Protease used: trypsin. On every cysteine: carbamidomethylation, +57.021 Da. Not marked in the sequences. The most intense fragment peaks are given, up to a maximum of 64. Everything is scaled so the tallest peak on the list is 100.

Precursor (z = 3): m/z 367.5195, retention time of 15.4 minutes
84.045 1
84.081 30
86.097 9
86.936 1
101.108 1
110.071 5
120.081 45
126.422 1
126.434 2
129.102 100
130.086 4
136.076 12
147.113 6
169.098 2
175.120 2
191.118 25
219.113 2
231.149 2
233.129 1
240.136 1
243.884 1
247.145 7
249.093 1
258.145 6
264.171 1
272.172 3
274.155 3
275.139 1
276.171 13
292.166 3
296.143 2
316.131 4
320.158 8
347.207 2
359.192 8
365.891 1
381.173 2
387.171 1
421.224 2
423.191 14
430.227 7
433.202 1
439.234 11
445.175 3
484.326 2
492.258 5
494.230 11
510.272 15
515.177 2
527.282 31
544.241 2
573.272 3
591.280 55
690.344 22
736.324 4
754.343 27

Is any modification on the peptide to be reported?
Modified: yes (oxidation on M7).

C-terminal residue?
Lysine, i.e. K.

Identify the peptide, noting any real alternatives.
AFKYPAM(+15.99)EK
Estimated confidence: confident
Other possibilities: none close

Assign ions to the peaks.
147.113: y1
423.191: y3
494.230: y4
591.280: y5
296.143: y5^2
754.343: y6
219.113: b2
347.207: b3
510.272: b4
129.102: y1-18
130.086: y1-17
258.145: y2-18
359.192: y3-64
430.227: y4-64
527.282: y5-64
573.272: y5-18
690.344: y6-64
492.258: b4-18
191.118: a2
169.098: internal PA
264.171: internal KY-28
276.171: internal FK
292.166: internal KY
316.131: internal PAM(+15.99)
439.234: internal FKY
445.175: internal PAM(+15.99)E
84.045: immonium E-18
84.081: immonium K-17
101.108: immonium K
120.081: immonium F
136.076: immonium Y

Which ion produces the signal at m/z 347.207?
m/z 347.207 is assigned as b3, that is, the first 3 residues (AFK), charge 1+.

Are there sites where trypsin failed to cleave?
Yes: after K3 (1 in all).

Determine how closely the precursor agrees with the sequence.
The calculated m/z is 367.5197, so the error is -0.5 ppm.

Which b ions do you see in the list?
b2, b3 and b4.